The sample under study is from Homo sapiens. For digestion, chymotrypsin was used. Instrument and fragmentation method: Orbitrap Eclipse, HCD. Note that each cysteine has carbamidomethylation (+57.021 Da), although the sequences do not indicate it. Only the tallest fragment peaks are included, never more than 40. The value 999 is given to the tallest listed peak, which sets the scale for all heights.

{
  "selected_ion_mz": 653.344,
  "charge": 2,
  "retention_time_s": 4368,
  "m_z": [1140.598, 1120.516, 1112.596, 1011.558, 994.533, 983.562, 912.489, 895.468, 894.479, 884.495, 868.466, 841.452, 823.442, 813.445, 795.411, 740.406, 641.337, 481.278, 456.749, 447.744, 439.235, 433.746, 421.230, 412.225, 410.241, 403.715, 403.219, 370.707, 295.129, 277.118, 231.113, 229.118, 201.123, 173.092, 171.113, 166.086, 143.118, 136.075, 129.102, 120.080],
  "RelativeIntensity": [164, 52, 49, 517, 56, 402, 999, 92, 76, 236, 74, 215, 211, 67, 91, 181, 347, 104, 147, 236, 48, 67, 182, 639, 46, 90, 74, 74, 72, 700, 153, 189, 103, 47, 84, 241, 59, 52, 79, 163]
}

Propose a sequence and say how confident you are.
{"QRLGADVTAVEF": "99%"}

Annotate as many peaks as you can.
912.489 = b9, 277.118 = y2-H2O, 412.225 = b8-H2O^2, 1011.558 = b10, 983.562 = a10, 641.337 = b6, 166.086 = y1, 884.495 = a9, 447.744 = b9-H2O^2, 841.452 = b8, 823.442 = b8-H2O, 229.118 = internal VE, 421.230 = b8^2, 740.406 = b7, 1140.598 = b11, 120.080 = F immonium, 456.749 = b9^2, 201.123 = internal VT, 895.468 = b9-NH3, 171.113 = internal LG, 894.479 = b9-H2O, 370.707 = b7^2, 295.129 = y2, 143.118 = internal LG-CO, 994.533 = b10-NH3, 173.092 = internal TA

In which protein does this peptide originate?
Dihydrolipoyl dehydrogenase, mitochondrial (DLD, P09622), residues 233 to 244.

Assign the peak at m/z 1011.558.
m/z 1011.558 is assigned as b10, that is, the first 10 residues (QRLGADVTAV), charge 1+.